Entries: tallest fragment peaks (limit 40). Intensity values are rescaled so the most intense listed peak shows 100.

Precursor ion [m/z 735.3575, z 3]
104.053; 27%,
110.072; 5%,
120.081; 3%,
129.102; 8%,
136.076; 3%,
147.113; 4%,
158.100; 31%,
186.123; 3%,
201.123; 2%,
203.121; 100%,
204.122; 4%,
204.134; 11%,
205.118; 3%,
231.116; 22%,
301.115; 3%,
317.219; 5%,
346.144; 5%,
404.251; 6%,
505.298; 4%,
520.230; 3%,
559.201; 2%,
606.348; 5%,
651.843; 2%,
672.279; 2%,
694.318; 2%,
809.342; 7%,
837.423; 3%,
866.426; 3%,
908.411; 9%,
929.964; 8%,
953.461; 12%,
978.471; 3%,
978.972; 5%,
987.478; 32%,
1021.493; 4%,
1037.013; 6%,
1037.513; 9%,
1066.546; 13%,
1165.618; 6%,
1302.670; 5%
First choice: MVN[+0.9840]GQEELHVISMETTSIGK
Probability: 0.99
Modifications: deamidation on N3; Formula: C92H154N24O34S2; Monoisotopic mass: 2203.0501 Da; Mass error: +0.3 ppm; Backbone bonds with an ion: 15 of 19; Protein's organism: Homo sapiens
Peak identities: 104.053: immonium M | 110.072: immonium H | 129.102: y1-H2O | 147.113: y1 | 186.123: y2-H2O | 201.123: internal IS | 203.121: a2 | 204.134: y2 | 231.116: b2 | 301.115: internal N[+0.9840]GQ | 317.219: y3 | 346.144: b3 | 404.251: y4 | 505.298: y5 | 520.230: b9++ | 606.348: y6 | 651.843: y12++ | 837.423: y15++ | 866.426: y8 | 929.964: y17++ | 953.461: y9 | 978.471: y18-H2O++ | 978.972: y18-NH3++ | 987.478: y18++ | 1037.013: y19++ | 1037.513: y19++ iso1 | 1066.546: y10 | 1165.618: y11 | 1302.670: y12

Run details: The sample was taken from Homo sapiens. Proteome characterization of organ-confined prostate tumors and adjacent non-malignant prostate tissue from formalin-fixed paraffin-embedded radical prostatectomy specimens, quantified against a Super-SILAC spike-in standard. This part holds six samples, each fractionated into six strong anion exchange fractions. Digest: trypsin. Spectra were acquired by HCD fragmentation.